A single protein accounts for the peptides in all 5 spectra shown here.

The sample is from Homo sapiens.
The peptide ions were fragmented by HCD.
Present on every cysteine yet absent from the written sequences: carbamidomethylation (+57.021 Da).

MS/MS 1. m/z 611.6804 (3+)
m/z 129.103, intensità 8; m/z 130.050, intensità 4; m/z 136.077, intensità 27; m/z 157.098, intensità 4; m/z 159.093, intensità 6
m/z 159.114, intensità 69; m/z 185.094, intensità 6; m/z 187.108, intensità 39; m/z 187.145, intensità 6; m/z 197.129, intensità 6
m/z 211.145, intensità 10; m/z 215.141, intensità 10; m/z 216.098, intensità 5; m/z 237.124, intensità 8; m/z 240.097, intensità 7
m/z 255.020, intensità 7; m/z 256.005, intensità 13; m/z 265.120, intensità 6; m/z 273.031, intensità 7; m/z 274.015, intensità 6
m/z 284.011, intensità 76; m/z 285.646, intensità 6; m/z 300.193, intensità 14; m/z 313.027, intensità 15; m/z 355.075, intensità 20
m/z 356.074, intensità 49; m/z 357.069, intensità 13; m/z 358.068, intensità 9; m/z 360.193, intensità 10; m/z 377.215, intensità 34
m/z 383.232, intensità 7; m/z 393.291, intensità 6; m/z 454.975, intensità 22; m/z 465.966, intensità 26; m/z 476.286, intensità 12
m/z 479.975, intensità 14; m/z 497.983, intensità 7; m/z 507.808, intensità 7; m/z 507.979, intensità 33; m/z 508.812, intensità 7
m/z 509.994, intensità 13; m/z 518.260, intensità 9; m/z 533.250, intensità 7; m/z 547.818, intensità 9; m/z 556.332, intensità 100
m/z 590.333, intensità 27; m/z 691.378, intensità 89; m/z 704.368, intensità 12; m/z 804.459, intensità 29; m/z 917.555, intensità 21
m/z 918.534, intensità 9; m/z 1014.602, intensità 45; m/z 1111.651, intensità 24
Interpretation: SVLTYASPPLITNVTTR
Confidence in the match: very high, 99%
Labelled peaks:
m/z 129.103, intensità 8 ?; m/z 130.050, intensità 4 ?; m/z 136.077, intensità 27 imm(Y); m/z 157.098, intensità 4 internal SP-CO; m/z 159.093, intensità 6 ?
m/z 159.114, intensità 69 a2; m/z 185.094, intensità 6 internal SP; m/z 187.108, intensità 39 b2; m/z 187.145, intensità 6 internal LT-CO; m/z 197.129, intensità 6 internal LT-H2O
m/z 211.145, intensità 10 internal PL; m/z 215.141, intensità 10 internal LT; m/z 216.098, intensità 5 internal TN; m/z 237.124, intensità 8 internal TY-CO; m/z 240.097, intensità 7 ?
m/z 255.020, intensità 7 ?; m/z 256.005, intensità 13 ?; m/z 265.120, intensità 6 internal TY; m/z 273.031, intensità 7 ?; m/z 274.015, intensità 6 ?
m/z 284.011, intensità 76 ?; m/z 285.646, intensità 6 ?; m/z 300.193, intensità 14 b3; m/z 313.027, intensità 15 ?; m/z 355.075, intensità 20 ?
m/z 356.074, intensità 49 ?; m/z 357.069, intensità 13 ?; m/z 358.068, intensità 9 ?; m/z 360.193, intensità 10 y3-NH3; m/z 377.215, intensità 34 y3
m/z 383.232, intensità 7 b4-H2O; m/z 393.291, intensità 6 ?; m/z 454.975, intensità 22 ?; m/z 465.966, intensità 26 ?; m/z 476.286, intensità 12 y4
m/z 479.975, intensità 14 ?; m/z 497.983, intensità 7 ?; m/z 507.808, intensità 7 y9²⁺; m/z 507.979, intensità 33 ?; m/z 508.812, intensità 7 ?
m/z 509.994, intensità 13 ?; m/z 518.260, intensità 9 ?; m/z 533.250, intensità 7 ?; m/z 547.818, intensità 9 y10-NH3²⁺; m/z 556.332, intensità 100 y10²⁺
m/z 590.333, intensità 27 y5; m/z 691.378, intensità 89 y6; m/z 704.368, intensità 12 b7-H2O; m/z 804.459, intensità 29 y7; m/z 917.555, intensità 21 y8
m/z 918.534, intensità 9 ?; m/z 1014.602, intensità 45 y9; m/z 1111.651, intensità 24 y10

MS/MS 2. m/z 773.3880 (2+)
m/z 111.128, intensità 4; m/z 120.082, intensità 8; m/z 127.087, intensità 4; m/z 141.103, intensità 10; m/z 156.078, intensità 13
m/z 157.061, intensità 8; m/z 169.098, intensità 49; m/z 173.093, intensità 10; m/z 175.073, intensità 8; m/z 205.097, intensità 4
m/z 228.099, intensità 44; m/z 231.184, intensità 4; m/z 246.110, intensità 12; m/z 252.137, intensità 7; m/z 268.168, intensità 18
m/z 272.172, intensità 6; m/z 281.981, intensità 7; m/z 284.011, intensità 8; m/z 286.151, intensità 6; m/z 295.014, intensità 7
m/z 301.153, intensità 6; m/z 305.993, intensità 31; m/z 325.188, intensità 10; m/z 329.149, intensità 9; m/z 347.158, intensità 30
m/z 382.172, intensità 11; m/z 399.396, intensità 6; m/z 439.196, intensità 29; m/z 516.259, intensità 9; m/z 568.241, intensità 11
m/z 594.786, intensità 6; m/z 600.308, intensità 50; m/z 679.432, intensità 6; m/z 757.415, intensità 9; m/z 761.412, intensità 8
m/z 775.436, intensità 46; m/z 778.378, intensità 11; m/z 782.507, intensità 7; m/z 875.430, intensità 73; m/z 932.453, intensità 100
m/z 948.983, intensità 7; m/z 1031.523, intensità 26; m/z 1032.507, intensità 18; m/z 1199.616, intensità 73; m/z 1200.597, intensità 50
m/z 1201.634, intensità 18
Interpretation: SSATPAVGPPLEGPEH
Confidence in the match: very high, 99%
Labelled peaks:
m/z 111.128, intensità 4 ?; m/z 120.082, intensità 8 ?; m/z 127.087, intensità 4 ?; m/z 141.103, intensità 10 internal PA-CO; m/z 156.078, intensità 13 y1
m/z 157.061, intensità 8 b2-H2O; m/z 169.098, intensità 49 internal PA; m/z 173.093, intensità 10 internal AT; m/z 175.073, intensità 8 b2; m/z 205.097, intensità 4 ?
m/z 228.099, intensità 44 b3-H2O; m/z 231.184, intensità 4 ?; m/z 246.110, intensità 12 b3; m/z 252.137, intensità 7 internal GPP; m/z 268.168, intensità 18 internal PAV
m/z 272.172, intensità 6 ?; m/z 281.981, intensità 7 ?; m/z 284.011, intensità 8 ?; m/z 286.151, intensità 6 ?; m/z 295.014, intensità 7 ?
m/z 301.153, intensità 6 ?; m/z 305.993, intensità 31 ?; m/z 325.188, intensità 10 internal PAVG; m/z 329.149, intensità 9 b4-H2O; m/z 347.158, intensità 30 b4
m/z 382.172, intensità 11 y3; m/z 399.396, intensità 6 ?; m/z 439.196, intensità 29 y4; m/z 516.259, intensità 9 ?; m/z 568.241, intensità 11 y5
m/z 594.786, intensità 6 ?; m/z 600.308, intensità 50 y12²⁺; m/z 679.432, intensità 6 ?; m/z 757.415, intensità 9 ?; m/z 761.412, intensità 8 ?
m/z 775.436, intensità 46 ?; m/z 778.378, intensità 11 y7; m/z 782.507, intensità 7 ?; m/z 875.430, intensità 73 y8; m/z 932.453, intensità 100 y9
m/z 948.983, intensità 7 ?; m/z 1031.523, intensità 26 y10; m/z 1032.507, intensità 18 ?; m/z 1199.616, intensità 73 y12; m/z 1200.597, intensità 50 ?
m/z 1201.634, intensità 18 ?

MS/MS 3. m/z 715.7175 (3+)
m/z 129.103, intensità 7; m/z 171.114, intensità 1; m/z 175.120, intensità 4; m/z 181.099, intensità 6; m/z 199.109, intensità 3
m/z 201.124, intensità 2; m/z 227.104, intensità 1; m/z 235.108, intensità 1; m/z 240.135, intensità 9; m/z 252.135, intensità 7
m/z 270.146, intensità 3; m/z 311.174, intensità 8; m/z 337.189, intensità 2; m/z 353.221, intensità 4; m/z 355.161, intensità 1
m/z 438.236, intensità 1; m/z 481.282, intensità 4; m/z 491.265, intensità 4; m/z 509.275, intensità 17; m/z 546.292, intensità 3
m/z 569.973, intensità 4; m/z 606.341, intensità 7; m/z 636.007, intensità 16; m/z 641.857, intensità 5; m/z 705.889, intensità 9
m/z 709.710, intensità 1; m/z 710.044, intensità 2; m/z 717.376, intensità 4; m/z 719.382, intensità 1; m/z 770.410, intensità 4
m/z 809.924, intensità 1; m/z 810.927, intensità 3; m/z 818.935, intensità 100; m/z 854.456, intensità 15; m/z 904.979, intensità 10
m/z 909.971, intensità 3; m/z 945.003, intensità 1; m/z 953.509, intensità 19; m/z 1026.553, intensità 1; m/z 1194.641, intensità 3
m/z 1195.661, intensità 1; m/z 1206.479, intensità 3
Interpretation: [Gln->pyro-Glu]-QKPTAPEQAPAPARPYQGVR
Confidence in the match: very high, 99%
Labelled peaks:
m/z 129.103, intensità 7 ?; m/z 171.114, intensità 1 internal PT-CO; m/z 175.120, intensità 4 y1; m/z 181.099, intensità 6 internal PT-H2O; m/z 199.109, intensità 3 internal PT
m/z 201.124, intensità 2 ?; m/z 227.104, intensità 1 internal PE; m/z 235.108, intensità 1 ?; m/z 240.135, intensità 9 b2; m/z 252.135, intensità 7 internal PTA-H2O
m/z 270.146, intensità 3 internal PTA; m/z 311.174, intensità 8 ?; m/z 337.189, intensità 2 b3; m/z 353.221, intensità 4 ?; m/z 355.161, intensità 1 internal PEQ
m/z 438.236, intensità 1 b4; m/z 481.282, intensità 4 a5; m/z 491.265, intensità 4 b5-H2O; m/z 509.275, intensità 17 b5; m/z 546.292, intensità 3 ?
m/z 569.973, intensità 4 ?; m/z 606.341, intensità 7 y11²⁺; m/z 636.007, intensità 16 y18³⁺; m/z 641.857, intensità 5 y12²⁺; m/z 705.889, intensità 9 y13²⁺
m/z 709.710, intensità 1 precursor-H2O³⁺; m/z 710.044, intensità 2 precursor-NH3³⁺; m/z 717.376, intensità 4 ?; m/z 719.382, intensità 1 y6; m/z 770.410, intensità 4 y14²⁺
m/z 809.924, intensità 1 y15-H2O²⁺; m/z 810.927, intensità 3 ?; m/z 818.935, intensità 100 y15²⁺; m/z 854.456, intensità 15 y16²⁺; m/z 904.979, intensità 10 y17²⁺
m/z 909.971, intensità 3 ?; m/z 945.003, intensità 1 ?; m/z 953.509, intensità 19 y18²⁺; m/z 1026.553, intensità 1 y9-NH3; m/z 1194.641, intensità 3 y11-NH3
m/z 1195.661, intensità 1 ?; m/z 1206.479, intensità 3 ?

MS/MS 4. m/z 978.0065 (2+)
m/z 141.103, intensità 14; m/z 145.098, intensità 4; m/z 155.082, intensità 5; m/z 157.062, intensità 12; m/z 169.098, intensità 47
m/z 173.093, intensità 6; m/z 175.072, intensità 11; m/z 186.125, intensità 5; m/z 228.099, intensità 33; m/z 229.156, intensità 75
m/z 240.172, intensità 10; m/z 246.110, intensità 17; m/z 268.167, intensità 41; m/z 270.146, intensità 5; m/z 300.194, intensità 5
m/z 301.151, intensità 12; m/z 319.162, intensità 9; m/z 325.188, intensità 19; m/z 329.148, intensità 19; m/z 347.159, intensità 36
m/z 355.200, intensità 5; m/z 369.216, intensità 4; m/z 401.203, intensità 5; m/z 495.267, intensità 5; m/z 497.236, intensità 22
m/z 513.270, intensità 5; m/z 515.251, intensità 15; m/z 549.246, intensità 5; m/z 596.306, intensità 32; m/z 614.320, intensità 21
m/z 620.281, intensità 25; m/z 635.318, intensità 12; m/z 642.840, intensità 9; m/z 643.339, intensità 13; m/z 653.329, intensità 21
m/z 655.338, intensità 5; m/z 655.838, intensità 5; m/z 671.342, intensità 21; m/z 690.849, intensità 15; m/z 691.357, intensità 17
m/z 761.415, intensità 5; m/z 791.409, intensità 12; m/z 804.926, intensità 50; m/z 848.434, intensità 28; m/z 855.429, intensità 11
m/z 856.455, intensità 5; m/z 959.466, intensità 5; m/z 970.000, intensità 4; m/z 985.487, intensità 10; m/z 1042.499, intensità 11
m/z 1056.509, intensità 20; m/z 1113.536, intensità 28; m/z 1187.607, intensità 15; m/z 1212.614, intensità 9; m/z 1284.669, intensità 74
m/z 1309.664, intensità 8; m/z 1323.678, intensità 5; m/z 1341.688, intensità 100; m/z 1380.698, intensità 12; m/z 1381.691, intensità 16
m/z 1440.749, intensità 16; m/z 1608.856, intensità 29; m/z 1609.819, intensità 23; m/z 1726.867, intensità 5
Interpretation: SSATPAVGPPLEGPEHQAPL
Confidence in the match: very high, 99%
Labelled peaks:
m/z 141.103, intensità 14 internal PA-CO; m/z 145.098, intensità 4 internal AT-CO; m/z 155.082, intensità 5 internal GP; m/z 157.062, intensità 12 b2-H2O; m/z 169.098, intensità 47 internal PA
m/z 173.093, intensità 6 internal AT; m/z 175.072, intensità 11 b2; m/z 186.125, intensità 5 ?; m/z 228.099, intensità 33 b3-H2O; m/z 229.156, intensità 75 y2
m/z 240.172, intensità 10 ?; m/z 246.110, intensità 17 b3; m/z 268.167, intensità 41 internal PAV; m/z 270.146, intensità 5 internal ATP; m/z 300.194, intensità 5 y3
m/z 301.151, intensità 12 ?; m/z 319.162, intensità 9 a4; m/z 325.188, intensità 19 internal PAVG; m/z 329.148, intensità 19 b4-H2O; m/z 347.159, intensità 36 b4
m/z 355.200, intensità 5 ?; m/z 369.216, intensità 4 internal TPAV; m/z 401.203, intensità 5 ?; m/z 495.267, intensità 5 ?; m/z 497.236, intensità 22 b6-H2O
m/z 513.270, intensità 5 ?; m/z 515.251, intensità 15 b6; m/z 549.246, intensità 5 ?; m/z 596.306, intensità 32 b7-H2O; m/z 614.320, intensità 21 b7
m/z 620.281, intensità 25 ?; m/z 635.318, intensità 12 ?; m/z 642.840, intensità 9 y12²⁺; m/z 643.339, intensità 13 y12²⁺ isotope; m/z 653.329, intensità 21 b8-H2O
m/z 655.338, intensità 5 ?; m/z 655.838, intensità 5 ?; m/z 671.342, intensità 21 b8; m/z 690.849, intensità 15 ?; m/z 691.357, intensità 17 ?
m/z 761.415, intensità 5 ?; m/z 791.409, intensità 12 y7; m/z 804.926, intensità 50 y16²⁺; m/z 848.434, intensità 28 y8; m/z 855.429, intensità 11 ?
m/z 856.455, intensità 5 ?; m/z 959.466, intensità 5 y9-H2O; m/z 970.000, intensità 4 ?; m/z 985.487, intensità 10 ?; m/z 1042.499, intensità 11 ?
m/z 1056.509, intensità 20 ?; m/z 1113.536, intensità 28 ?; m/z 1187.607, intensità 15 y11; m/z 1212.614, intensità 9 ?; m/z 1284.669, intensità 74 y12
m/z 1309.664, intensità 8 ?; m/z 1323.678, intensità 5 y13-H2O; m/z 1341.688, intensità 100 y13; m/z 1380.698, intensità 12 ?; m/z 1381.691, intensità 16 ?
m/z 1440.749, intensità 16 y14; m/z 1608.856, intensità 29 y16; m/z 1609.819, intensità 23 ?; m/z 1726.867, intensità 5 b18

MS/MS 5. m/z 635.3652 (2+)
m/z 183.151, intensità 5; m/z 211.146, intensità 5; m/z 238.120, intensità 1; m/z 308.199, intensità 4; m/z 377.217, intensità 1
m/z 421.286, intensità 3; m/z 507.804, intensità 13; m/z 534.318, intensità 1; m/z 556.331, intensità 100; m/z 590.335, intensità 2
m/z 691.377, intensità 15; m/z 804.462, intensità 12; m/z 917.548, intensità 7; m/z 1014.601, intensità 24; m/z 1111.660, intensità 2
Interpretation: ASPPLITNVTTR
Confidence in the match: very high, 99%
Labelled peaks:
m/z 183.151, intensità 5 internal PL-CO; m/z 211.146, intensità 5 internal PL; m/z 238.120, intensità 1 b3-H2O; m/z 308.199, intensità 4 internal PPL; m/z 377.217, intensità 1 y3
m/z 421.286, intensità 3 internal PPLI; m/z 507.804, intensità 13 y9²⁺; m/z 534.318, intensità 1 ?; m/z 556.331, intensità 100 y10²⁺; m/z 590.335, intensità 2 y5
m/z 691.377, intensità 15 y6; m/z 804.462, intensità 12 y7; m/z 917.548, intensità 7 y8; m/z 1014.601, intensità 24 y9; m/z 1111.660, intensità 2 y10

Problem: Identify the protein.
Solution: POU domain class 2-associating factor 1 (POU2AF1, Q16633).

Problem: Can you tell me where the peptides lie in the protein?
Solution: QKPTAPEQAPAPARPYQGVR (4-23), SVLTYASPPLITNVTTR (138-154), ASPPLITNVTTR (143-154), SSATPAVGPPLEGPEH (155-170), SSATPAVGPPLEGPEHQAPL (155-174).

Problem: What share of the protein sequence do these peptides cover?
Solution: 57 out of 256 residues (22%).